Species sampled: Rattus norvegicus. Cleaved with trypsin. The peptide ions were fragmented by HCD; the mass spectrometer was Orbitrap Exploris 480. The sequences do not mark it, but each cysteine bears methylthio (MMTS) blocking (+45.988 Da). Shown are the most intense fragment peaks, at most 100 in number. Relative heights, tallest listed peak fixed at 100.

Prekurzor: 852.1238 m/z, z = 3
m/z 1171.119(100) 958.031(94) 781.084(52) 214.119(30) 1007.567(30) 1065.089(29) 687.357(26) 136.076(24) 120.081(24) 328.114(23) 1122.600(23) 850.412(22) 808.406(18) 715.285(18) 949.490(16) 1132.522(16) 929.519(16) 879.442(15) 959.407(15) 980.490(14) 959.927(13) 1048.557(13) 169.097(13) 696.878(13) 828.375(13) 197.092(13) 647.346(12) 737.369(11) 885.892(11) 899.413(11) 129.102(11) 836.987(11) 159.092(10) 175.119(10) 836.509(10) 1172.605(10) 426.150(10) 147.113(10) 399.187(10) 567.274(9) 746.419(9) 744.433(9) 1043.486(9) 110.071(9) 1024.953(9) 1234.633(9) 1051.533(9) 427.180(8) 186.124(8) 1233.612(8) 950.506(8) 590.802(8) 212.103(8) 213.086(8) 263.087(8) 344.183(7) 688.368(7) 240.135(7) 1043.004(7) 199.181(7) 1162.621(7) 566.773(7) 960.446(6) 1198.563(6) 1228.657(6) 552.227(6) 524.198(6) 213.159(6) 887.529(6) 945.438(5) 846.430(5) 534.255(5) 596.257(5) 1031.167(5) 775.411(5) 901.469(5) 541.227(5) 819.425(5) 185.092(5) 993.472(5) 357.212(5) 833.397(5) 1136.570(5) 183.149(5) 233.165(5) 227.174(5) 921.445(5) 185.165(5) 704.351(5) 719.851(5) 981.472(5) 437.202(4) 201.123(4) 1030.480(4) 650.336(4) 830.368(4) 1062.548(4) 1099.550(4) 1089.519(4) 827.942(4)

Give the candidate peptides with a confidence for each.
VNPDDVGGEALGRLLVVYPWTQR - 0.99

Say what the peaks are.
- y21^2+, 1171.119
- y17^2+, 958.031
- y21^3+, 781.084
- b2, 214.119
- y18^2+, 1007.567
- y19^2+, 1065.089
- y5, 687.357
- Imm-Y, 136.076
- int PDD, 328.114
- y20^2+, 1122.600
- y7, 949.490
- y16^2+, 929.519
- y8, 1048.557
- b2-17, 197.092
- Imm-W, 159.092
- y1, 175.119
- y12^2+, 744.433
- int PDDV, 427.180
- a2, 186.124
- int NP, 212.103
- int PD, 213.086
- y5^2+, 344.183
- int LL-28, 199.181
- b5-17, 524.198
- int LV, 213.159
- b5, 541.227
- int PD-28, 185.092
- y6-17, 833.397
- int LL, 227.174
- int LV-28, 185.165